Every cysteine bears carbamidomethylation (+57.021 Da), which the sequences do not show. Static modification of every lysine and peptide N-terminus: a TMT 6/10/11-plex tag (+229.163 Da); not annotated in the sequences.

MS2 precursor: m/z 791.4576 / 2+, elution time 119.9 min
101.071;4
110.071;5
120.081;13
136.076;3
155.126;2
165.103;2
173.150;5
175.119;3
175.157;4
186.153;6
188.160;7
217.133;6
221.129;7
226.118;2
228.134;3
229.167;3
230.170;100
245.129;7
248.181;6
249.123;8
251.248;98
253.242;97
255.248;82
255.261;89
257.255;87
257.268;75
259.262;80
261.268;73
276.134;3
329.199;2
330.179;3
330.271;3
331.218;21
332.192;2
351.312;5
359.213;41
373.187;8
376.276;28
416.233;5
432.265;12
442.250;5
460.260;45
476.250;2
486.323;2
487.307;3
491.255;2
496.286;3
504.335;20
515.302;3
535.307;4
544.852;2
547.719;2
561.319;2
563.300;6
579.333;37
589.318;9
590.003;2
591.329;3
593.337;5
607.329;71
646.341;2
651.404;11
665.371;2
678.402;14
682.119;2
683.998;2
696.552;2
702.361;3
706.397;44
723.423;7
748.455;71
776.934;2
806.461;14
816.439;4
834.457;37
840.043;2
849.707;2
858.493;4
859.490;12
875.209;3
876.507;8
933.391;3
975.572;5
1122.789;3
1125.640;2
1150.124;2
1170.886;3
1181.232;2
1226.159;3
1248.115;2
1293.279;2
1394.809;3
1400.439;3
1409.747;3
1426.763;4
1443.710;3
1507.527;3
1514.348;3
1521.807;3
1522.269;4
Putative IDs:
#1 ETFVQPFQK (0.99)
Modifications: only the fixed ones | Molecular formula: C69[13C]8H118N14[15N]2O19 | Calculated mass: 1580.8968 Da | Error: +2.4 ppm | Share of listed intensity explained: 41% | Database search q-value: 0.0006
Ion assignments:
m/z 101.071: Imm-Q
m/z 120.081: Imm-F
m/z 230.170: intact tag
m/z 331.218: a1
m/z 359.213: b1
m/z 373.187: internal QPF
m/z 376.276: y1
m/z 432.265: a2
m/z 442.250: b2-H2O
m/z 460.260: b2
m/z 476.250: internal TFVQ
m/z 486.323: y2-H2O
m/z 487.307: y2-NH3
m/z 504.335: y2
m/z 579.333: a3
m/z 589.318: b3-H2O
m/z 607.329: b3
m/z 651.404: y3
m/z 678.402: a4
m/z 706.397: b4
m/z 748.455: y4
m/z 806.461: a5
m/z 816.439: b5-H2O
m/z 834.457: b5
m/z 859.490: y5-NH3
m/z 876.507: y5

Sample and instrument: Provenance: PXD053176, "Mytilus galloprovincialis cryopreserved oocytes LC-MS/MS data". Biological source: Mytilus galloprovincialis. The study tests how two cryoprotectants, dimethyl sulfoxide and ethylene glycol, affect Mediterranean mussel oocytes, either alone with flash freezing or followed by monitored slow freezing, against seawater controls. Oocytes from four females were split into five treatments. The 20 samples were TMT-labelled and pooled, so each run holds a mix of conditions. Sample conditions: material: oocytes; multiplexed conditions: seawater control, DMSO 1.5 M, ethylene glycol 1.5 M, each cryoprotectant with flash freezing or monitored slow freezing; fraction: 6. Digestion: trypsin. Mass spectrometer: LTQ Orbitrap Elite.